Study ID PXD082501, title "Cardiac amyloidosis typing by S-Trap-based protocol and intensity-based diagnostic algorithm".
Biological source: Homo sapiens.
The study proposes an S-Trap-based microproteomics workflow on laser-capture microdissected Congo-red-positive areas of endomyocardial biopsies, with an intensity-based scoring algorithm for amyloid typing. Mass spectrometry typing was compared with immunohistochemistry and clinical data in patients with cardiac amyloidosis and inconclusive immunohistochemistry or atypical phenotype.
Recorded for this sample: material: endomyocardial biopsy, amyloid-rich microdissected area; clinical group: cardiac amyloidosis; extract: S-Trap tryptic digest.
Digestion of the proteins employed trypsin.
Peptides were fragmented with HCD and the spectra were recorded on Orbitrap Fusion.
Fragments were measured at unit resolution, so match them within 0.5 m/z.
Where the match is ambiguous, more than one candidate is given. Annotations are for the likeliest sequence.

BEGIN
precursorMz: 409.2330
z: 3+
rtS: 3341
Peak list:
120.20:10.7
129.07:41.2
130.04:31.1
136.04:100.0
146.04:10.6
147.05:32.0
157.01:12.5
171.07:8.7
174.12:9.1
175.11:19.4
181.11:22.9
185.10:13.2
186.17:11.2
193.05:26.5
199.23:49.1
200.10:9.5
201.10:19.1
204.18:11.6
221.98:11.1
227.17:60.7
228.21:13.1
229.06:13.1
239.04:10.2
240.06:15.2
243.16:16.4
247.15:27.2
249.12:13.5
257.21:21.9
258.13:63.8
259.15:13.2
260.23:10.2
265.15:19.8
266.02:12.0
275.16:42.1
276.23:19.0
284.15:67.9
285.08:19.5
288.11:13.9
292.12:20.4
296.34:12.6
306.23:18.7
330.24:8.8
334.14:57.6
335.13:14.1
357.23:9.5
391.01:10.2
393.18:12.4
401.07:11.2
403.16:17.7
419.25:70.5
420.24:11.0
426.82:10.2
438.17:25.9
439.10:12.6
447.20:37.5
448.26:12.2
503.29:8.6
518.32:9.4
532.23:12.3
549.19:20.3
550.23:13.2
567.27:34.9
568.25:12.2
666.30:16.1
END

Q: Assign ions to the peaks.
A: 147.05 is y1, 275.16 is y2, 438.17 is y3, 567.27 is y4, 666.30 is y5, 334.14 is y5^2, 227.17 is b2, 284.15 is b3, 447.20 is b4, 330.24 is b6^2, 129.07 is y1-H2O, 258.13 is y2-NH3, 549.19 is y4-H2O, 199.23 is a2, 136.04 is imm Y, 448.26 is b4 13C, 568.25 is y4 13C

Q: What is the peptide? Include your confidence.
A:
- ILGYIVEYQK: 99%